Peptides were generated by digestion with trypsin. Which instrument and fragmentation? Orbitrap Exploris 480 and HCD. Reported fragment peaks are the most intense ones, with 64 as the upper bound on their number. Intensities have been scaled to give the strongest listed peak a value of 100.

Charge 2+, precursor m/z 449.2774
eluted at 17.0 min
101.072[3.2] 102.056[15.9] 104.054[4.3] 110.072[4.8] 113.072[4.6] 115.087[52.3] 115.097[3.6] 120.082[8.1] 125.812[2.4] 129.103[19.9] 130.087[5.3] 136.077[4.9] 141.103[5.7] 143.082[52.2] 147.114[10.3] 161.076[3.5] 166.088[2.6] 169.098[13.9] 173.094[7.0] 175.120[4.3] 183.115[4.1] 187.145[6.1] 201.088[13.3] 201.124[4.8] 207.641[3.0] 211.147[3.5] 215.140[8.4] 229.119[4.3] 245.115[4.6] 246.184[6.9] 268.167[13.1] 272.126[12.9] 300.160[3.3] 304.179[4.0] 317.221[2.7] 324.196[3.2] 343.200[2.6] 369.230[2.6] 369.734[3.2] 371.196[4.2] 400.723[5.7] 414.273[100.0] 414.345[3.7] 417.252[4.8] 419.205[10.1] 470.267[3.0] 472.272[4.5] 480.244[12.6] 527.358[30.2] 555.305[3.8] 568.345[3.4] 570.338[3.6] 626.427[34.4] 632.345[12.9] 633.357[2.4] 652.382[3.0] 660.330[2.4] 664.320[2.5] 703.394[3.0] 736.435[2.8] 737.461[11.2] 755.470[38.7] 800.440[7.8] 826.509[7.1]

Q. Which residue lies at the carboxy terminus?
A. Lysine, K.

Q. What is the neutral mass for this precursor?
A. First m/z − 1.00728, then × 2: 896.540 Da.

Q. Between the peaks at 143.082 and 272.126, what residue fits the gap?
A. Between the peaks lies a gap of 129.044, matching glutamate (E), for which the residue mass is 129.043.

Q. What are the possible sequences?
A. AAEVIPAVK
P(correct): 99%
Other candidates: none

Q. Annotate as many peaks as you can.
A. 147.11 [y1]; 246.18 [y2]; 317.22 [y3]; 414.27 [y4]; 207.64 [y4++]; 527.36 [y5]; 626.43 [y6]; 755.47 [y7]; 826.51 [y8]; 143.08 [b2]; 272.13 [b3]; 371.20 [b4]; 129.10 [y1-H2O]; 130.09 [y1-NH3]; 737.46 [y7-H2O]; 369.23 [y7-H2O++]; 115.09 [a2]; 343.20 [a4]; 141.10 [internal PA-CO]; 169.10 [internal PA]; 173.09 [internal AE-CO]; 201.09 [internal AE]; 201.12 [internal EV-CO]; 211.15 [internal IP]; 229.12 [internal EV]; 268.17 [internal PAV]; 102.06 [imm(E)]